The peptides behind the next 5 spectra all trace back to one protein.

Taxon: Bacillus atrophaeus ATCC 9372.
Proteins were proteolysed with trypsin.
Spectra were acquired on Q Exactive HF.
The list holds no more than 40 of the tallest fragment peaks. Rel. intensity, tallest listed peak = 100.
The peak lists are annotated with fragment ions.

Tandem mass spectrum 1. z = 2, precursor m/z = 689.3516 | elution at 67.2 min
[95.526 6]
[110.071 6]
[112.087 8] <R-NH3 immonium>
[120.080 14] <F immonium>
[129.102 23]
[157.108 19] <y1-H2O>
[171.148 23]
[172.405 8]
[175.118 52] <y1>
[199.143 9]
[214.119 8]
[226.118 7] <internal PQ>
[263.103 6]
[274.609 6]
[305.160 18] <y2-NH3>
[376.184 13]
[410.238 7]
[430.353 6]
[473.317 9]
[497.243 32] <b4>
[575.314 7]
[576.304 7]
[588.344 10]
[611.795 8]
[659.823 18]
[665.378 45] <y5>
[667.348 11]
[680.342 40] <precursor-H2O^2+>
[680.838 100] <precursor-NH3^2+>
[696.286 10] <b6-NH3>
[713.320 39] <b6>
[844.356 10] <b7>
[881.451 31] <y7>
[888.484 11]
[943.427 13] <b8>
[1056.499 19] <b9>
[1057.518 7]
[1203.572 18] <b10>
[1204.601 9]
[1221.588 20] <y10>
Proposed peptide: RPQDTDMVIFR
Probability correct: 99%

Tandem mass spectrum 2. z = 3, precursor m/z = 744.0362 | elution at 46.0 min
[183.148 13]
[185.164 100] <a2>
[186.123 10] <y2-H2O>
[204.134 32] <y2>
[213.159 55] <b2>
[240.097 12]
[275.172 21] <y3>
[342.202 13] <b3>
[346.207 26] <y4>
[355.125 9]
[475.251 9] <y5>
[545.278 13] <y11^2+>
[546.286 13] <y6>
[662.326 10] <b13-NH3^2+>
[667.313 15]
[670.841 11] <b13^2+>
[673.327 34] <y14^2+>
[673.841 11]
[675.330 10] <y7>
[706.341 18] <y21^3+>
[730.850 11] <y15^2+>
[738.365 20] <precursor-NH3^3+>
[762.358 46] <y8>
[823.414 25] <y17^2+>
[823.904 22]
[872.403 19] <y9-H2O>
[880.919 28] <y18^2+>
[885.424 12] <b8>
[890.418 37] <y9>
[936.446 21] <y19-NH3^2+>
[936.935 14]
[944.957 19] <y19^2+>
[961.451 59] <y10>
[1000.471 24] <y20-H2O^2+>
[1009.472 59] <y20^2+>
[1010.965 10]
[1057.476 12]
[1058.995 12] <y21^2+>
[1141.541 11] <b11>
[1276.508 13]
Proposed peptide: IVEQDGKDAANKAQSEAEAAGK
Probability correct: 99%

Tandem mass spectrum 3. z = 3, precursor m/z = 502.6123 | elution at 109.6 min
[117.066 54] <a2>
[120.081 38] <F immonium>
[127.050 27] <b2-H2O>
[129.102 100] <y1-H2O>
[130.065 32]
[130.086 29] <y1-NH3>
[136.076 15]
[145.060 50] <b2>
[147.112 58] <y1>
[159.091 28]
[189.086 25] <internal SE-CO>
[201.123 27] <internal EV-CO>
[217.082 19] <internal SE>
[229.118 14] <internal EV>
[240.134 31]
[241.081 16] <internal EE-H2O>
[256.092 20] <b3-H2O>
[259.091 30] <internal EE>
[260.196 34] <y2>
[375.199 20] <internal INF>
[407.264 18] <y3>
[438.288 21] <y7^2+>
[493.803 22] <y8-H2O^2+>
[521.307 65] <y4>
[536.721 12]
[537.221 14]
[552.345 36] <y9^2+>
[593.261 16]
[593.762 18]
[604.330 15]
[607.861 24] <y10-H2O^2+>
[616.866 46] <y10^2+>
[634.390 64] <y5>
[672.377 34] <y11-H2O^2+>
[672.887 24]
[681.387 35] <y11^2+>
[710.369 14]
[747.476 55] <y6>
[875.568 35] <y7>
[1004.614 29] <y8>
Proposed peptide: GSEEVEKLINFLK
Probability correct: 99%

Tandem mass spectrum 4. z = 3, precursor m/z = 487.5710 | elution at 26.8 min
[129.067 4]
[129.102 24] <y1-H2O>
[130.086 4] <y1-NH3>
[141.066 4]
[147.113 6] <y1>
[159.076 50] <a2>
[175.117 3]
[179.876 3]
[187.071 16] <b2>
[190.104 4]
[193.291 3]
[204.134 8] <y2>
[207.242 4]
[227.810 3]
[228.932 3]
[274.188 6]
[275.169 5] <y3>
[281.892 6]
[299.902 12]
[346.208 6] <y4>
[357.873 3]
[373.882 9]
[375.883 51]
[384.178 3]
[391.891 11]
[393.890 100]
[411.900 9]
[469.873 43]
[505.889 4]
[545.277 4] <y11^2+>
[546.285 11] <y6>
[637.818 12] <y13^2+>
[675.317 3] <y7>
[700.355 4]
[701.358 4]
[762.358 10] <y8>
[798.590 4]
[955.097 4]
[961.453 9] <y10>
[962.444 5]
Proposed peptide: DAANKAQSEAEAAGK
Probability correct: 99%

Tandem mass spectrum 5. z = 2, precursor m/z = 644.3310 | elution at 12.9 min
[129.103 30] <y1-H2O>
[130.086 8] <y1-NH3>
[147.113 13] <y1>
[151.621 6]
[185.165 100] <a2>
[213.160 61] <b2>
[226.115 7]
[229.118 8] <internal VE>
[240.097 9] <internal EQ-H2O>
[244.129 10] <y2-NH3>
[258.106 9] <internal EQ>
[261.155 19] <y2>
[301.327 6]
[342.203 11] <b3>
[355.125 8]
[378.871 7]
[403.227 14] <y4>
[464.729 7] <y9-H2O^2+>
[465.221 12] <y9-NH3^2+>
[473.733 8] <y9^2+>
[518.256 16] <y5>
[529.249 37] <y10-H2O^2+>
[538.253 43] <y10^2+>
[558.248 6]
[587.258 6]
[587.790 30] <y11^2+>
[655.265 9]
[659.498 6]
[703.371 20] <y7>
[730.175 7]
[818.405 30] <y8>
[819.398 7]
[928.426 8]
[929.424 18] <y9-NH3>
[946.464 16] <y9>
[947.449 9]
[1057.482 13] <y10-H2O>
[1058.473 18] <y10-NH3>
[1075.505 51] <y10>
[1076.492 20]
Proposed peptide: IVEQDGKDAANK
Probability correct: 99%

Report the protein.
Isocitrate dehydrogenase [NADP] (BATR1942_12350, A0ABM5M049).

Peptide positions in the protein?
RPQDTDMVIFR (134-144), GSEEVEKLINFLK (159-171), IVEQDGKDAANK (257-268), IVEQDGKDAANKAQSEAEAAGK (257-278), DAANKAQSEAEAAGK (264-278).

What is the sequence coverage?
The sequence coverage is 46 of 423 residues, equal to 11%.